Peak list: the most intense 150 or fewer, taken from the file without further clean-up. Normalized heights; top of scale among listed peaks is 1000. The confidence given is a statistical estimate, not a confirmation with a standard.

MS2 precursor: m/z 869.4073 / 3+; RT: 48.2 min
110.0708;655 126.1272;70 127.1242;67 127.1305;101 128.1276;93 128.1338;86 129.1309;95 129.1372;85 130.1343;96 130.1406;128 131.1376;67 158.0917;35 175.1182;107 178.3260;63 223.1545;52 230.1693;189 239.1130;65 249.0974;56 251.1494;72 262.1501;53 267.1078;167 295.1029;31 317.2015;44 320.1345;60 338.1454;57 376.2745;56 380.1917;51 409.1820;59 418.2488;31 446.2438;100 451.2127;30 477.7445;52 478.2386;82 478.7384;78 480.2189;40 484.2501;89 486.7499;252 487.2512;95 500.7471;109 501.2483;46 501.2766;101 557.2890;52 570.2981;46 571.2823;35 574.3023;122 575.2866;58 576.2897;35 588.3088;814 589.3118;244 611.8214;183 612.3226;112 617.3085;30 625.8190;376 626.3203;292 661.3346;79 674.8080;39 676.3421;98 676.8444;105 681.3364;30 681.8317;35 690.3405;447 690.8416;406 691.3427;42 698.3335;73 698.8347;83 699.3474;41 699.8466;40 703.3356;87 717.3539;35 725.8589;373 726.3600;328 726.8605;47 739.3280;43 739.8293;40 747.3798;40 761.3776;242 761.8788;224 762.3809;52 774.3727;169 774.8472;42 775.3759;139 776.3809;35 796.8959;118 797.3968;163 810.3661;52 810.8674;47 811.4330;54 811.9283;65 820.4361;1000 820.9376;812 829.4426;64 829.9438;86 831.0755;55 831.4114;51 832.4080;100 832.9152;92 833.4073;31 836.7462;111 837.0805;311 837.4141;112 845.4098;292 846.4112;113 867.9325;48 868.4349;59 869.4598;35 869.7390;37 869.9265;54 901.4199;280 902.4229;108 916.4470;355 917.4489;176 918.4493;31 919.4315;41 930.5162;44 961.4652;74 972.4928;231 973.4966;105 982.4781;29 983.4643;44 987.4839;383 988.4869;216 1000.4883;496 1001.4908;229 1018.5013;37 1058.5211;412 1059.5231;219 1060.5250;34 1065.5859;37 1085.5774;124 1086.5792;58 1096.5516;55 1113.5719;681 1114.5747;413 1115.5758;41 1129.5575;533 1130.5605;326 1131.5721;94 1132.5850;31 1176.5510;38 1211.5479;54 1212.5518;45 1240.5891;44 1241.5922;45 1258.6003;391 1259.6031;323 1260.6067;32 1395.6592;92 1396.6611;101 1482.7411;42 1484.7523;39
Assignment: (tmt)-SEQSNGS(ph)VLHEAAAAAADSPAGTR
Confidence in the match: fairly high, 95%
Elemental formula: C100[13C]4H170N32[15N]O43P | Mass error: +1.1 ppm | Matched intensity: 73% | Bonds covered: 16 of 23 | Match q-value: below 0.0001 | Source protein: Junctophilin-1 (Jph1, Q9ET80) | Location: 168-191 | Organism: Mus musculus | Precursor neutral mass: 2605.200 Da
Assignments: [(588.3088, "y6"), (1113.5719, "b9-H3PO4"), (110.0708, "immonium H"), (1129.5575, "y13"), (1000.4883, "b8-H3PO4"), (690.3405, "b11-H3PO4++"), (1114.5747, "b9-H3PO4 isotope"), (1058.5211, "y12"), (690.8416, "b11-H3PO4++ isotope"), (1258.6003, "y14"), (987.4839, "y11"), (625.8190, "b10-H3PO4++"), (725.8589, "b12-H3PO4++"), (916.4470, "y10"), (726.3600, "b12-H3PO4++ isotope"), (1130.5605, "y13 isotope"), (1259.6031, "y14 isotope"), (837.0805, "p-H3PO4+++ isotope"), (845.4098, "y9"), (626.3203, "b10-H3PO4++ isotope"), (901.4199, "b7-H3PO4"), (589.3118, "y6 isotope"), (761.3776, "b13-H3PO4++"), (1001.4908, "b8-H3PO4 isotope"), (761.8788, "b13-H3PO4++ isotope"), (1059.5231, "y12 isotope"), (988.4869, "y11 isotope"), (230.1693, "cleaved tag"), (917.4489, "y10 isotope"), (774.3727, "y8"), (267.1078, "internal HE"), (797.3968, "b14-H3PO4++ isotope"), (775.3759, "y8 isotope"), (130.1406, "reporter ion"), (574.3023, "b3"), (796.8959, "b14-H3PO4++"), (846.4112, "y9 isotope"), (837.4141, "p-H3PO4+++ 2nd isotope"), (836.7462, "p-H3PO4+++"), (902.4229, "b7-H3PO4 isotope"), (175.1182, "y1"), (501.2766, "y5"), (127.1305, "reporter ion"), (1396.6611, "y15 isotope"), (446.2438, "b2"), (130.1343, "reporter ion"), (129.1309, "reporter ion"), (1131.5721, "y13 2nd isotope"), (128.1276, "reporter ion"), (1395.6592, "y15"), (484.2501, "y5-NH3"), (703.3356, "y7"), (128.1338, "reporter ion"), (129.1372, "reporter ion"), (698.8347, "y15++ isotope"), (661.3346, "b4"), (698.3335, "y15++"), (251.1494, "internal LH"), (126.1272, "reporter ion"), (127.1242, "reporter ion"), (131.1376, "reporter ion"), (239.1130, "internal HE-CO"), (320.1345, "internal HEA-H2O"), (409.1820, "internal HEAA"), (338.1454, "internal HEA"), (249.0974, "internal HE-H2O"), (1211.5479, "b9"), (810.3661, "b13++"), (762.3809, "b13-H3PO4++ 2nd isotope"), (223.1545, "internal LH-CO"), (380.1917, "internal LHE"), (726.8605, "b12-H3PO4++ 2nd isotope"), (810.8674, "b13++ isotope"), (570.2981, "y6-H2O"), (1212.5518, "b9 isotope"), (1241.5922, "y14-H2O isotope"), (1240.5891, "y14-H2O"), (317.2015, "b1"), (739.3280, "b11++"), (691.3427, "b11-H3PO4++ 2nd isotope"), (774.8472, "b12++"), (1115.5758, "b9-H3PO4 2nd isotope"), (739.8293, "b11++ isotope"), (674.8080, "b10++"), (158.0917, "y1-NH3"), (571.2823, "y6-NH3"), (776.3809, "y8 2nd isotope"), (1060.5250, "y12 2nd isotope"), (1260.6067, "y14 2nd isotope"), (418.2488, "a2"), (1132.5850, "y13 3rd isotope"), (918.4493, "y10 2nd isotope")]

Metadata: Organism of origin: Mus musculus. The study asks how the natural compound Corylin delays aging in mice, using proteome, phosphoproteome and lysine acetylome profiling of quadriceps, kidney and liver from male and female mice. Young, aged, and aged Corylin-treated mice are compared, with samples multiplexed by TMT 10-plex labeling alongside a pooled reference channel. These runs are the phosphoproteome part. The protease here was trypsin. Instrument: Orbitrap Fusion Lumos.